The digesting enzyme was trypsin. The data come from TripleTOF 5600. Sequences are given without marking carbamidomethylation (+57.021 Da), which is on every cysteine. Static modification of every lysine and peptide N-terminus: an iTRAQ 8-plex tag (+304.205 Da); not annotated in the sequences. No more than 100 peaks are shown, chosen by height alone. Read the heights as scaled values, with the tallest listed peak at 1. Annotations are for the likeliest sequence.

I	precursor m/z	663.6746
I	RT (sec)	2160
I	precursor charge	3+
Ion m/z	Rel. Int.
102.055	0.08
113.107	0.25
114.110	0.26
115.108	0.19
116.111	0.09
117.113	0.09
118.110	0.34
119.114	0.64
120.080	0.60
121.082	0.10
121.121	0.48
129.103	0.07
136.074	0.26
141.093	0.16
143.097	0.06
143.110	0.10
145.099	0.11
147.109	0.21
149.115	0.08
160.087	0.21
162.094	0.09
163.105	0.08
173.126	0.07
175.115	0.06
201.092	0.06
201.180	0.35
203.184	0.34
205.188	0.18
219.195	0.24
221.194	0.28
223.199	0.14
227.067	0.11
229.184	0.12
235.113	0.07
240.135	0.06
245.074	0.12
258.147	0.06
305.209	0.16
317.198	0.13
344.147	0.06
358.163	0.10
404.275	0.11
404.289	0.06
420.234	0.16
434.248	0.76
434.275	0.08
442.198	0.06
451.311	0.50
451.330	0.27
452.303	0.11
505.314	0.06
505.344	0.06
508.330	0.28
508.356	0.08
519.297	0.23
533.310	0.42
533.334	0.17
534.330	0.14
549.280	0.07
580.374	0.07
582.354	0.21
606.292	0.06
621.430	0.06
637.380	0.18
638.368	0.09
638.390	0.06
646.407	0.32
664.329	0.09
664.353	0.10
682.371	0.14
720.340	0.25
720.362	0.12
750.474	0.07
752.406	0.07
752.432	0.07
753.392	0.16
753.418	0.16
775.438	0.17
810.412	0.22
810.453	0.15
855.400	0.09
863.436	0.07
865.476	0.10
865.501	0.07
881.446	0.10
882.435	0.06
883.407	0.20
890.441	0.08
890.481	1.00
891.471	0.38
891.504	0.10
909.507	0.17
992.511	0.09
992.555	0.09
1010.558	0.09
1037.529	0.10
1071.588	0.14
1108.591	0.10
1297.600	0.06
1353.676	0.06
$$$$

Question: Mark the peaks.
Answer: imm(E) 102.055 | reporter 113.107 | reporter 114.110 | reporter 115.108 | reporter 116.111 | reporter 117.113 | reporter 118.110 | reporter 119.114 | reporter 121.121 | cleaved tag 305.209 | b1 434.248 | y1 451.311 | y3 637.380 | b3 646.407 | y10-NH3 2+ 720.340 | y4 752.406 | b4 775.438 | y5-H2O 863.436 | y5 881.446 | b5 890.481 | b6 1037.529 | b7 1108.591

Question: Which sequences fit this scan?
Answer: EVLEDFAEDGEK
Posterior probability: 99%
Alternatives: n/a

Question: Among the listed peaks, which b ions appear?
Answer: b1, b3, b4, b5, b6 and b7.